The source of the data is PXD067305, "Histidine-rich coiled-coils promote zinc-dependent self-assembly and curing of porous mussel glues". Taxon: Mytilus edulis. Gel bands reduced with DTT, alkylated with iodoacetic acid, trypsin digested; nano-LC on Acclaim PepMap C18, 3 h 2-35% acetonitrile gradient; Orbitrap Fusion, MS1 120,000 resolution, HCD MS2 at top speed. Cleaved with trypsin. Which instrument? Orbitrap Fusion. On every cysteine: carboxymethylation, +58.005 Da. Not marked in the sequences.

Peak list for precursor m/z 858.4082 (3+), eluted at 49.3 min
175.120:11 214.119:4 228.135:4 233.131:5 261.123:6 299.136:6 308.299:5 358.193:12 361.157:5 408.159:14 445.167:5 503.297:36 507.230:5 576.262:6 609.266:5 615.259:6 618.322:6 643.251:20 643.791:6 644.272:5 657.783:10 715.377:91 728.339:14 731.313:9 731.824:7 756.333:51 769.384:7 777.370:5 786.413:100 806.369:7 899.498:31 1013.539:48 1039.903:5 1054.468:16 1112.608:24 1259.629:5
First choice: FNDEHIPNSPYM(ox)VNIAPDSGLAR
Assignment confidence: very high
Mods: oxidation on M12
Elemental formula: C112H169N31O37S
Share of listed intensity explained: 89%
Backbone bonds with an ion: 12 of 22
From protein: FLNA (MEDL_20938, A0A8S3RF35)
Precursor neutral mass: 2572.203 Da
Residues whose order the peaks leave open: F1-H5, P7-S9, Y11-M12, S19-A22
Ions assigned:
175.120  y1
214.119  int VN
228.135  int NI
233.131  int PY-CO
261.123  int PY
299.136  int PNS
358.193  y7++
361.157  int M(ox)VN
408.159  int PYM(ox)
503.297  y5
507.230  int PYM(ox)V
576.262  b10++
615.259  a5
618.322  y6
643.251  b5
715.377  y7
728.339  a6
731.313  b12++
756.333  b6
769.384  y8-NH3
786.413  y8
899.498  y9
1013.539  y10
1054.468  b9
1112.608  y11